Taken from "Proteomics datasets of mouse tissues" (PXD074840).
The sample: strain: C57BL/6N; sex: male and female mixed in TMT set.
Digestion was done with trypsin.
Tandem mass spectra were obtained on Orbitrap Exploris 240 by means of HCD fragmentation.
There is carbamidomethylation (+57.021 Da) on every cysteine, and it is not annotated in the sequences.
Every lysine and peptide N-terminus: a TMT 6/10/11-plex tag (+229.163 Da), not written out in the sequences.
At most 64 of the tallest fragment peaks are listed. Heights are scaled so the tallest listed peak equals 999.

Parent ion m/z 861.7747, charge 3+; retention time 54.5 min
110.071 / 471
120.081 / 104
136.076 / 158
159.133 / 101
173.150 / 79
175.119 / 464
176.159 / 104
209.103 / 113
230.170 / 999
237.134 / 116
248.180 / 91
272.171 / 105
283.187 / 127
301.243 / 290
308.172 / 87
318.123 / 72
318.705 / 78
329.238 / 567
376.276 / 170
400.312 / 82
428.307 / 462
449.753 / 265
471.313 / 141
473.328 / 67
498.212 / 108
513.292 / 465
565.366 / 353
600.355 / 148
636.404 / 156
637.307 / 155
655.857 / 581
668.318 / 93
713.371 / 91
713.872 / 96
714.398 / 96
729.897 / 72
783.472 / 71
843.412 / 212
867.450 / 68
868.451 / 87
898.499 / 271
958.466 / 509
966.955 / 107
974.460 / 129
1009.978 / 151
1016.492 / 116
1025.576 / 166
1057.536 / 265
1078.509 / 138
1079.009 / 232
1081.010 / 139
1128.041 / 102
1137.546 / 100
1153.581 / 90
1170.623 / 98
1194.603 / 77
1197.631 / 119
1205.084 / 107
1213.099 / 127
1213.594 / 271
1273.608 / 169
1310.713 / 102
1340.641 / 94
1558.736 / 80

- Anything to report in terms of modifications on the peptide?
  Nope.

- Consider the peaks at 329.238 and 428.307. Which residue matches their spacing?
  The match is valine (V): gap 99.069, residue mass 99.068.

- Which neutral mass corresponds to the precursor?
  M = (m/z − 1.00728) × 3 = 2582.302 Da.

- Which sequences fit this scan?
  VVHAFDMEDLGDKAVYCR
ID confidence: 0.99

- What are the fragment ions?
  {"110.071": "imm H", "120.081": "imm F", "136.076": "imm Y", "175.119": "y(1)", "209.103": "internal HA", "230.170": "intact tag", "237.134": "internal VH", "283.187": "b(3)++", "301.243": "a(1)", "308.172": "internal VHA", "318.123": "y(2)-NH3", "318.705": "b(4)++", "329.238": "b(1)", "400.312": "a(2)", "428.307": "b(2)", "449.753": "b(6)++", "498.212": "y(3)", "513.292": "y(6)++", "565.366": "b(3)", "636.404": "b(4)", "637.307": "b(9)++", "655.857": "y(9)++", "668.318": "y(5)", "713.371": "y(10)++", "713.872": "y(10)++ isotope", "783.472": "b(5)", "843.412": "y(12)++", "898.499": "b(6)", "974.460": "y(14)++", "1009.978": "y(15)++", "1025.576": "y(6)", "1078.509": "y(16)++", "1079.009": "y(16)++ isotope", "1128.041": "y(17)++", "1197.631": "y(8)", "1273.608": "b(9)", "1310.713": "y(9)", "1558.736": "b(12)"}